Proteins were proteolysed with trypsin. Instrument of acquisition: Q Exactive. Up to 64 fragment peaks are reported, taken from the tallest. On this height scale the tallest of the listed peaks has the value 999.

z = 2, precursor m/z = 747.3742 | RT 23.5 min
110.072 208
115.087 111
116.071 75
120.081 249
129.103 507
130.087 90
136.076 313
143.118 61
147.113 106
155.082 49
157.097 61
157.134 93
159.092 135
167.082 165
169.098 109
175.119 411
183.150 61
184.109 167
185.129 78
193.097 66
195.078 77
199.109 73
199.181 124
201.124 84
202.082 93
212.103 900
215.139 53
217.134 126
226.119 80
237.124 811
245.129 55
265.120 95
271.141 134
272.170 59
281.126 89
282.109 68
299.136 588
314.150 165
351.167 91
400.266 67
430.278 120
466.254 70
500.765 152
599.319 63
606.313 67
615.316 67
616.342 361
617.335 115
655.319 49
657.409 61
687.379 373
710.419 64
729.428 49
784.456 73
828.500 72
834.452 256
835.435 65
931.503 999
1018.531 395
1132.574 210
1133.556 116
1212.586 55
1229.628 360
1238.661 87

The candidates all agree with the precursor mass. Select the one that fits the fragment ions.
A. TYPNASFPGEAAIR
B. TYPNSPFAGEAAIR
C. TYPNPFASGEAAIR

Option B: TYPNSPFAGEAAIR.

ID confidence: confident
What each peak is: y(1) 175.12, y(4) 430.28, y(6) 616.34, y(7) 687.38, y(8) 834.45, y(9) 931.50, y(9) 2+ 466.25, y(10) 1018.53, y(11) 1132.57, y(12) 1229.63, y(12) 2+ 615.32, b(2) 265.12, y(6)-NH3 599.32, y(10)-H2O 2+ 500.77, y(12)-H2O 2+ 606.31, a(2) 237.12, int. AI-CO 157.13, int. PN-CO 184.11, int. AI 185.13, int. NS 202.08, int. PN 212.10, int. PF-CO 217.13, int. PF 245.13, int. PNS-H2O 281.13, int. PNS 299.14, imm F 120.08, imm Y 136.08